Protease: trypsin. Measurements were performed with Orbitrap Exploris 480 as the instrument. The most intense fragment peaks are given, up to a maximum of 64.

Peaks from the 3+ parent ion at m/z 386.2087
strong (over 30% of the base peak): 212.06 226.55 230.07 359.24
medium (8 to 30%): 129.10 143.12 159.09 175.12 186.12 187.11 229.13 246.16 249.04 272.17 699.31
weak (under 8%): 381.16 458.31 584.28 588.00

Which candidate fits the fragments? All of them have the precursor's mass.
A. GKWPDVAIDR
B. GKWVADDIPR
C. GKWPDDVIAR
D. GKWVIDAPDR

The answer is C, GKWPDDVIAR. b and y ions matched in the spectrum: 3 for A, 3 for B, 7 for C and 2 for D.

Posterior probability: 99%
Peaks accounted for:
- immonium W, 159.09
- y1, 175.12
- b2, 186.12
- y2-NH3, 229.13
- y2, 246.16
- y3, 359.24
- y4, 458.31
- b5, 584.28
- b6, 699.31